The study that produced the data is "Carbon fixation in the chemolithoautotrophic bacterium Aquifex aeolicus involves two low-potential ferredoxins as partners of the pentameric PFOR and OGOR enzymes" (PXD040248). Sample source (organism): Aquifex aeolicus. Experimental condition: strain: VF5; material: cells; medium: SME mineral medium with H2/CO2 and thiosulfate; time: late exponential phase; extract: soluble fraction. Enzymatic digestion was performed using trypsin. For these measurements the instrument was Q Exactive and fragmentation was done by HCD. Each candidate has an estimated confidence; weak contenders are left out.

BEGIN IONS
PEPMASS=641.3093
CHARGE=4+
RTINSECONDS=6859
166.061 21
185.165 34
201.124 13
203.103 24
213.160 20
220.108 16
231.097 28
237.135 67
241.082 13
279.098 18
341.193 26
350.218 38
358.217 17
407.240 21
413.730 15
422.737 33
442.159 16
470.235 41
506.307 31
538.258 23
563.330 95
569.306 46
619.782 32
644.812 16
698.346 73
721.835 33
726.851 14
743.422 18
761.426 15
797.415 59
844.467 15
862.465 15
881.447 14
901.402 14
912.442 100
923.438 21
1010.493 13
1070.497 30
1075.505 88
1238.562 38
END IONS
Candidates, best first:
1) VHLGVGPTTEEGFYYDVEVEGHK (high)
Chemical formula: C116H168N28O38
Monoisotopic mass: 2561.2074 Da
Mass error: +0.3 ppm
Matched intensity: 78%
Bond coverage: 15 of 22
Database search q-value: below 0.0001
Species: Aquifex aeolicus
Order not shown by the fragments: V1-H2, P7-T8, T9-E11, G12-F13, G21-K23
Fragment ions: 203.103 = internal-TT | 231.097 = internal-TE | 237.135 = b2 | 279.098 = internal-YD | 341.193 = y3 | 350.218 = b3 | 407.240 = b4 | 422.737 = b9-H2O++ | 442.159 = internal-YYD | 470.235 = y4 | 506.307 = b5 | 538.258 = y9++ | 563.330 = b6 | 569.306 = y5 | 619.782 = y10++ | 698.346 = y6 | 721.835 = y12++ | 743.422 = b8-H2O | 761.426 = b8 | 797.415 = y7 | 844.467 = b9-H2O | 901.402 = y15++ | 912.442 = y8 | 1075.505 = y9 | 1238.562 = y10